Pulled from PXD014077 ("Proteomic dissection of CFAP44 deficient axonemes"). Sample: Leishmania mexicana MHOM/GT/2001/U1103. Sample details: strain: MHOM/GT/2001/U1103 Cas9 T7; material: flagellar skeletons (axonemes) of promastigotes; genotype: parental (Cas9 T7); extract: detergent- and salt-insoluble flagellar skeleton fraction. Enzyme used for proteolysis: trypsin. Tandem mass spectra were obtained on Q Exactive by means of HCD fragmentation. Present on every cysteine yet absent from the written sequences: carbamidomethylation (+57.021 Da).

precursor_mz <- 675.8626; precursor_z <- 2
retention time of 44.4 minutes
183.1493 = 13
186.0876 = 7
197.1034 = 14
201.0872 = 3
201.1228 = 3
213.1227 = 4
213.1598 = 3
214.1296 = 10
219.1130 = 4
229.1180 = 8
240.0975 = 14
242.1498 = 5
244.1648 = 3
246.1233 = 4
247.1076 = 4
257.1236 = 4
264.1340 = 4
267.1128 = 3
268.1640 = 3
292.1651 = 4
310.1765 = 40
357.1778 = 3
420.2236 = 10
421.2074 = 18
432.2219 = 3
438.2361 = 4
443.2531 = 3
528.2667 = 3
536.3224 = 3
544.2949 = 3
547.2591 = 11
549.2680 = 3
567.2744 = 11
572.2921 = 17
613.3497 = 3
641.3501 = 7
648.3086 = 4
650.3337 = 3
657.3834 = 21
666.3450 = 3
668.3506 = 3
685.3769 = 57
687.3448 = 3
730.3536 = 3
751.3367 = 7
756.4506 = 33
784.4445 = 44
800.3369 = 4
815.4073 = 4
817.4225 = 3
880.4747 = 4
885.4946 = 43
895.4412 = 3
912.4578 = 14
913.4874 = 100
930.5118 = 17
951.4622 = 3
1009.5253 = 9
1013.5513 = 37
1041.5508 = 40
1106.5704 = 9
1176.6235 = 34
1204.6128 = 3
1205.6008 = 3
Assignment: GRWATLVEQYK, secure
Modified residues: none
Formula: C62H95N17O17
Calculated monoisotopic mass: 1349.7092 Da
Precursor error: +1.1 ppm
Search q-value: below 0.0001
From protein: Dynein heavy chain (LMXM_28_0610, E9AZM2)
Protein's organism: Leishmania mexicana
Measured neutral mass: 1349.711 Da
Matched peaks:
| m/z | ion |
|---|---|
| 913.4874 | b8 |
| 685.3769 | b6 |
| 784.4445 | b7 |
| 885.4946 | a8 |
| 310.1765 | y2 |
| 1041.5508 | b9 |
| 1013.5513 | a9 |
| 756.4506 | a7 |
| 657.3834 | a6 |
| 421.2074 | y3-NH3 |
| 572.2921 | b5 |
| 197.1034 | b2-NH3 |
| 567.2744 | y4 |
| 214.1296 | b2 |
| 420.2236 | y3-H2O |
| 229.1180 | internal VE |
| 438.2361 | y3 |
| 292.1651 | y2-H2O |
| 880.4747 | y7 |
| 1204.6128 | b10 |
| 201.1228 | internal VE-CO |
| 549.2680 | y4-H2O |
| 668.3506 | b6-NH3 |
| 357.1778 | internal VEQ |
| 213.1598 | internal LV |
| 544.2949 | a5 |
| 666.3450 | y5 |